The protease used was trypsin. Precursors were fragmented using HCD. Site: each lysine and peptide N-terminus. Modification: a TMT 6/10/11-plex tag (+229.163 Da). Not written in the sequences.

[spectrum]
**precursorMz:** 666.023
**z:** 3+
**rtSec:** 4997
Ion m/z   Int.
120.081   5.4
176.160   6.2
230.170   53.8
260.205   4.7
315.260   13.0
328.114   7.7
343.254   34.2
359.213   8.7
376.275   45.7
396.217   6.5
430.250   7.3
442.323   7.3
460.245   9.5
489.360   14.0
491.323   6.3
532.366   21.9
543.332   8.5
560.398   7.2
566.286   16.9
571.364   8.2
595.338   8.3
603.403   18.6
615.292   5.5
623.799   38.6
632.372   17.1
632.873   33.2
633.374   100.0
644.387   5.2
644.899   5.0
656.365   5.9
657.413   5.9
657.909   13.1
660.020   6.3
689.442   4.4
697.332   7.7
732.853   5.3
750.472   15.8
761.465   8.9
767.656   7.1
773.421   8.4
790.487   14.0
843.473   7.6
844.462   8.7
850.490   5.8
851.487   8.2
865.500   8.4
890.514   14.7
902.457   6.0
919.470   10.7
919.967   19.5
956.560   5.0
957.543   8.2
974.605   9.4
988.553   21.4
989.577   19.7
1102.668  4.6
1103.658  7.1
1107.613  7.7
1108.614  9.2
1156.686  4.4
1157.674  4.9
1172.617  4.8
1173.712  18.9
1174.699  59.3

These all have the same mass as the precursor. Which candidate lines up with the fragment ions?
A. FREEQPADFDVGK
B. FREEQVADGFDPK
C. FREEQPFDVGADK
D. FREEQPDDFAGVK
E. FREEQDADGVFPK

D
Matched b and y ions stand at 6 for A, 4 for B, 4 for C, 11 for D and 4 for E.

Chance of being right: 0.99
Explained peaks:
120.08 → Imm-F
230.17 → intact tag
328.11 → internal-PDD
376.28 → y1
396.22 → b4^2+
460.25 → b5^2+
532.37 → y3
566.29 → b7^2+
603.40 → y4
623.80 → b8^2+
660.02 → p-H2O^3+
697.33 → b9^2+
732.85 → b10^2+
750.47 → y5
773.42 → b4-H2O
865.50 → y6
902.46 → b5-NH3
Probable second peptide in the scan: EAITEAIK/2 at m/z 666.91, with b2 430.25, y2 489.36, b3 543.33, y3 560.40, b4 644.39, y4 689.44, y5 790.49, b6 844.46, b7 957.54, y7 974.61